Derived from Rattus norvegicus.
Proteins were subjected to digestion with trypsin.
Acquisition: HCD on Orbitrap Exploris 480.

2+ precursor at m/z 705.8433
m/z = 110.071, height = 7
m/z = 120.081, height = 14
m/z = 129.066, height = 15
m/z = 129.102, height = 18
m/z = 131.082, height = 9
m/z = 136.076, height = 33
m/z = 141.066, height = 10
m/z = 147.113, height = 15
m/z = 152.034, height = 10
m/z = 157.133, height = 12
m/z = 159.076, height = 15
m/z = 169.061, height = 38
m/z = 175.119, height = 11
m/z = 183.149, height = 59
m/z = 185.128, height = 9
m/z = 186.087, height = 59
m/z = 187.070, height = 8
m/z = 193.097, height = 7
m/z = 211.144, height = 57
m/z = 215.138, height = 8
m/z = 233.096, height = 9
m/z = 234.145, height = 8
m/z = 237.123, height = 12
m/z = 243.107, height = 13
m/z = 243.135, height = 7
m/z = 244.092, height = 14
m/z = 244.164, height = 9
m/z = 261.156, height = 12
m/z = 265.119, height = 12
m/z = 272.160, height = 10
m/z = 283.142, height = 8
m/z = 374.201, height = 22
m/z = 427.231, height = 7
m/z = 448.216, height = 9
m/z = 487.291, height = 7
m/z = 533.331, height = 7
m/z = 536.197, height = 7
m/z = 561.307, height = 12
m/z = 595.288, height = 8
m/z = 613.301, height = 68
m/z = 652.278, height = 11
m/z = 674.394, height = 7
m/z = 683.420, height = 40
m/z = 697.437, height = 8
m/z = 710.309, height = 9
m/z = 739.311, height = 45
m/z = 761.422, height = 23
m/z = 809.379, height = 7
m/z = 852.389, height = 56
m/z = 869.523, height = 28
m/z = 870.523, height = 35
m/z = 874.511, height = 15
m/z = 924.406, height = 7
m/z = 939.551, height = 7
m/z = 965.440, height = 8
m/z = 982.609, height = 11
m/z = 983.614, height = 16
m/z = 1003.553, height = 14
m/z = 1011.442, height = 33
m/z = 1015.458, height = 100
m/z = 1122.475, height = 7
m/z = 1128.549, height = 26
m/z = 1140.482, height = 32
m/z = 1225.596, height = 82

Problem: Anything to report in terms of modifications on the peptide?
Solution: Yes, it bears methylthio (MMTS) blocking on C8.

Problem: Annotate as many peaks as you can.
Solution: 147.113 -> y1 +K; 261.156 -> y2 +N; 652.278 -> y5 +C(mmts)EL; 739.311 -> y6 +S; 852.389 -> y7 +L; 1015.458 -> y8 +Y; 1128.549 -> y9 +L; 1225.596 -> y10 +P; 613.301 -> y10^2; 186.087 -> b2 +GQ; 283.142 -> b3 +P; 129.102 -> y1-18; 169.061 -> b2-17; 183.149 -> internal PL-28; 211.144 -> internal PL; 215.138 -> internal EL-28; 243.135 -> internal EL; 487.291 -> internal PLYL; 136.076 -> imm Y

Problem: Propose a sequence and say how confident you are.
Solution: GQPLYLSC(mmts)ELNK
How sure: 99%
Further peaks fit a co-eluting peptide: DAGYEISLGLM(ox)PK/2 at m/z 705.35, with 187.070 -> b2; 244.092 -> b3; 244.164 -> y2; 536.197 -> b5; 561.307 -> y5; 674.394 -> y6; 761.422 -> y7; 874.511 -> y8; 1003.553 -> y9